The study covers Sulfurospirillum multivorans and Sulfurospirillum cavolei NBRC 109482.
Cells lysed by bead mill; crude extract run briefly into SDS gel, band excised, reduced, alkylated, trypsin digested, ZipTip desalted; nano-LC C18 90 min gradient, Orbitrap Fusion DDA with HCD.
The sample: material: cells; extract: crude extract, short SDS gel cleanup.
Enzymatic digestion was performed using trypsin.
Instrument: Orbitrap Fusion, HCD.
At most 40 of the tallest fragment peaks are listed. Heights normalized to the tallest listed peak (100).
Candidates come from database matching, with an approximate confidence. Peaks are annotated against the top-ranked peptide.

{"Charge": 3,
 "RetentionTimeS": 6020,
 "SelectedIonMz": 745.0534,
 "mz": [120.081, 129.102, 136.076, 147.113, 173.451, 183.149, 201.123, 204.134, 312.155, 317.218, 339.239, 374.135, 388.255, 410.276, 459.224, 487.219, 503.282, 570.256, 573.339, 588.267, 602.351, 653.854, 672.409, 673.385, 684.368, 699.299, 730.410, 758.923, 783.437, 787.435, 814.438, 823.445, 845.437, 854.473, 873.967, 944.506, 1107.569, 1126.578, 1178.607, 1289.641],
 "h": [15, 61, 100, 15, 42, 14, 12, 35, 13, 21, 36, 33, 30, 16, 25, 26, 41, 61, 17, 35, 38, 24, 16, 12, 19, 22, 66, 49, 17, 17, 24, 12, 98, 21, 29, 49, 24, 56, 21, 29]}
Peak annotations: {"147.11": "y1", "204.13": "y2", "317.22": "y3", "388.26": "y4", "503.28": "y5", "602.35": "y6", "673.39": "y7", "730.41": "y8", "845.44": "y9", "944.51": "y10", "1107.57": "y11", "1178.61": "y12", "653.85": "y13^2+", "758.92": "y15^2+", "823.45": "y16^2+", "873.97": "y17^2+", "374.14": "b3", "487.22": "b4", "588.27": "b5", "1126.58": "b10", "1289.64": "b11", "129.10": "y1-H2O", "814.44": "y16-H2O^2+", "570.26": "b5-H2O", "699.30": "b6-H2O", "459.22": "a4", "339.24": "int. PIK", "410.28": "int. PIKA", "573.34": "int. PIKAY", "672.41": "int. PIKAYV", "120.08": "imm F", "136.08": "imm Y"}
Best match: [Gln->pyro-Glu]-QFDLTEPIKAYVDGAVDALGK
Conf.: confident
Alternative assignments: none
Elemental formula: C102H157N23O33
Theoretical neutral mass: 2232.1314 Da
Explained intensity: 88%
Cleavages seen: 17 of 20
Organism: Sulfurospirillum multivorans
Measured neutral mass: 2232.138 Da
Order not fixed by the main ion series: Q1-D3, P7-I8